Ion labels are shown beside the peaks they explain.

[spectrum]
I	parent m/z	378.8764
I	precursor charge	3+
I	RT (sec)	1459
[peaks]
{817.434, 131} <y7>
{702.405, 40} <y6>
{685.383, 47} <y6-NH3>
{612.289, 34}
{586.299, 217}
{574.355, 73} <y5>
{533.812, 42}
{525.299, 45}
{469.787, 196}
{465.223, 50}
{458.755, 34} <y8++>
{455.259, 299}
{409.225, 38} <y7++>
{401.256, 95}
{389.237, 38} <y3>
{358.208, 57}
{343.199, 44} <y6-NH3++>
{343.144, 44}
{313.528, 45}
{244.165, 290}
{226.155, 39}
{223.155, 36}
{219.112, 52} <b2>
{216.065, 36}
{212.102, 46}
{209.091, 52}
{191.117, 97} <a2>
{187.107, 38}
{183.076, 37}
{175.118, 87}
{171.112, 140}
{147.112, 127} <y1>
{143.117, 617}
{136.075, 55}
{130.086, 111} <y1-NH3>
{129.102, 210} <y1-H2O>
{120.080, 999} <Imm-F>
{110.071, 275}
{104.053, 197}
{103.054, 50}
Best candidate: FAVDQGKLEK (high, 99%)
Modified residues: none
Observed mass: 1133.607 Da

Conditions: Digestion enzyme: trypsin. The spectra were recorded on Q Exactive HF.